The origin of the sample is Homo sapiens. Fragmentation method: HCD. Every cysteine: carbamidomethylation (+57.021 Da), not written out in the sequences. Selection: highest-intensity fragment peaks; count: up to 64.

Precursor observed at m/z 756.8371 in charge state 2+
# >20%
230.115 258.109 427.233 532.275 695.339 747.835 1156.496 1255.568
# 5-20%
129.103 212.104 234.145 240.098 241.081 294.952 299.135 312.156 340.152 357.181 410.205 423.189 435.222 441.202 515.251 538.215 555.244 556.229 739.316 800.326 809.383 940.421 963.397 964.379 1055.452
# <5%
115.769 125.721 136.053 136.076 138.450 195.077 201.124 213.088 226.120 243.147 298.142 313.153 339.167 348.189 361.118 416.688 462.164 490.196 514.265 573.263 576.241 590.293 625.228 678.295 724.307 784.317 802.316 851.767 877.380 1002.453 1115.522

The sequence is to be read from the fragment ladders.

The precursor, m/z 756.8371 with charge state 2+, has neutral mass 1511.660 Da.

y ladder, read from the C-terminal end, beginning with water plus a proton (19.018):
y2 234.145: +215.127 = perhaps K + S (order unknown)
y3 348.189: +114.044 = N
y4 435.222: +87.033 = S
y5 532.275: +97.053 = P
y6 695.339: +163.064 = Y
y7 809.383: +114.044 = N
y8 940.421: +131.038 = M
y9 1055.452: +115.031 = D
y10 1156.496: +101.044 = T
y11 1255.568: +99.072 = V
The whole peptide (MH+) lies 257.10 above the last y ion, matching perhaps A + W, or C(+57.02) + P, or E + Q (order unknown)

Stepping through the b ions from the N-terminus, beginning from a proton (1.007):
b2 258.109: +257.102 = perhaps A + W, or C(+57.02) + P, or E + Q (order unknown)
b3 357.181: +99.072 = V

Reading, N- to C-terminus: {257.102}VTDMNYPSN{215.127} (unresolved stretches are given as masses).

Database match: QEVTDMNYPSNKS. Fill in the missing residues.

QE weighs 257.101, for the gap of 257.102.
KS weighs 215.127, for the gap of 215.127.
The whole peptide comes to 1511.656 Da, against 1511.660 measured.

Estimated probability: 99%
Fragment assignments: 234.145 y2 | 348.189 y3 | 435.222 y4 | 532.275 y5 | 695.339 y6 | 809.383 y7 | 940.421 y8 | 1055.452 y9 | 1156.496 y10 | 1255.568 y11 | 258.109 b2 | 357.181 b3 | 514.265 y5-18 | 515.251 y5-17 | 240.098 b2-18 | 241.081 b2-17 | 339.167 b3-18 | 340.152 b3-17 | 441.202 b4-17 | 555.244 b5-18 | 556.229 b5-17 | 800.326 b7-18 | 963.397 b8-18 | 964.379 b8-17 | 230.115 a2 | 747.835 precursor-18(2+) | 201.124 int. VT | 243.147 int. NK | 299.135 int. PSN | 361.118 int. DMN | 427.233 int. PSNK | 462.164 int. TDMN | 136.076 immonium Y